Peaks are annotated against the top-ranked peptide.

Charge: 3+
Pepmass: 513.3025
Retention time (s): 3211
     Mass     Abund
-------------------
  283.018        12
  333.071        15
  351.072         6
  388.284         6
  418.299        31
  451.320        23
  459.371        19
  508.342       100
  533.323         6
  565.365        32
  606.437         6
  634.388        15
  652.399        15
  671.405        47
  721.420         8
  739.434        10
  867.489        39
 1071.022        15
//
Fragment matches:
b1 418.299
y1 451.320
y2 508.342
b2 565.365
b3-H2O 634.388
b3 652.399
y3 671.405
b4-H2O 721.420
b4 739.434
b5 867.489
Assignment: (+304.21)-LFSSQYGK(+304.21) (secure)
Elemental formula: C59[13C]14H114N12[15N]4O19 | Calculated monoisotopic mass: 1536.8797 Da | Precursor error: +3.9 ppm

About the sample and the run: Derived from Homo sapiens. Sample conditions: run type: fraction series; extract: whole proteome (no phospho-enrichment); tmt channels: vehicle (DMSO) or ALK inhibitor (AL1), monoculture or coculture with fibroblasts, 4 replicates each; fraction: 04. The protein sample was treated with trypsin for digestion. Acquired on Q Exactive.